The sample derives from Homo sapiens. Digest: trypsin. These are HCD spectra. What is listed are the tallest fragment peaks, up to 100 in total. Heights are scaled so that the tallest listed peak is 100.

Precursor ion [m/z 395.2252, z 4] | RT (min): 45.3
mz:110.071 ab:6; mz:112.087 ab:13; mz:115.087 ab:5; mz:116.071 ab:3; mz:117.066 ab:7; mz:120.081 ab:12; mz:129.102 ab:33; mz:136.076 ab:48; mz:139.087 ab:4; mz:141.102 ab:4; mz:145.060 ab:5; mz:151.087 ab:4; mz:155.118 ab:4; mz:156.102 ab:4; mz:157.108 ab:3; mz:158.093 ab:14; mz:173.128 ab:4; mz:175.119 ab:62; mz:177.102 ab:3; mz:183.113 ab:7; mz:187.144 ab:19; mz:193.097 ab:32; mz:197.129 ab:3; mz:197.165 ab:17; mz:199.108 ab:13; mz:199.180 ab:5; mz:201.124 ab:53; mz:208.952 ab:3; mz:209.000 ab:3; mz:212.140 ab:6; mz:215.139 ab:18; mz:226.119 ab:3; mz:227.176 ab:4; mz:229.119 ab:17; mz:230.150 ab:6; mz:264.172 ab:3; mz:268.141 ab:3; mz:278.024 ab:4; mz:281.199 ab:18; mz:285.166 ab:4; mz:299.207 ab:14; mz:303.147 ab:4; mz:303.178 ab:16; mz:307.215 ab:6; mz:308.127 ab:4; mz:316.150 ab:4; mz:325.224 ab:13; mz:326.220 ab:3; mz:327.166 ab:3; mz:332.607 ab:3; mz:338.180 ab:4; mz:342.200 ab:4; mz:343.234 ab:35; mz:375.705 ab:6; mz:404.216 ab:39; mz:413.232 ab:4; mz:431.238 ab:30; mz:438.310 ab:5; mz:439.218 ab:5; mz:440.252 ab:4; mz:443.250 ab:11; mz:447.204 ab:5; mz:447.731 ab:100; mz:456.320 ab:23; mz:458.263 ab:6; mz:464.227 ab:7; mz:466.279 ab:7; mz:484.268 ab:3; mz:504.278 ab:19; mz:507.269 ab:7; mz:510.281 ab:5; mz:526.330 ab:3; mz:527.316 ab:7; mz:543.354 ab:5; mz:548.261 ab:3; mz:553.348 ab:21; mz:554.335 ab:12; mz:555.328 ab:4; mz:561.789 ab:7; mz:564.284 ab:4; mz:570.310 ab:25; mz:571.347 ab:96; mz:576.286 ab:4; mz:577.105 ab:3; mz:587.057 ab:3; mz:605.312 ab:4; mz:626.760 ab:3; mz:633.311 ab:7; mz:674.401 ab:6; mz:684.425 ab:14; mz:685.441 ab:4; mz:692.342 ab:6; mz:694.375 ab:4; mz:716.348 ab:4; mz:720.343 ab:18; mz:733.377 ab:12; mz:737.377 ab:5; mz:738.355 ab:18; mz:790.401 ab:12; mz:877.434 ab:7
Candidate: KTLLDISGYRQQR (0.99)
Modifications: none | Mass error: +2.0 ppm | Source protein: Protein Smaug homolog 1 (SAMD4A, Q9UPU9) | Protein positions: 559-571
Matched peaks:
175.119  y1
303.178  y2
431.238  y3
375.705  y5(2+)
404.216  y6(2+)
447.731  y7(2+)
504.278  y8(2+)
561.789  y9(2+)
230.150  b2
343.234  b3
456.320  b4
571.347  b5
684.425  b6
157.108  y1-H2O
158.093  y1-NH3
285.166  y2-H2O
570.310  y4-NH3
733.377  y5-NH3
790.401  y6-NH3
877.434  y7-NH3
439.218  y7-NH3(2+)
212.140  b2-H2O
325.224  b3-H2O
438.310  b4-H2O
543.354  a5
117.066  internal-SG-CO
145.060  internal-SG
173.128  internal-IS-CO
183.113  internal-IS-H2O
187.144  internal-TL-CO
197.129  internal-TL-H2O
199.180  internal-LL-CO
201.124  internal-IS
215.139  internal-TL
227.176  internal-LL
229.119  internal-LD
308.127  internal-SGY
316.150  internal-DIS
443.250  internal-TLLD
464.227  internal-SGYR
112.087  R-NH3 immonium
136.076  Y immonium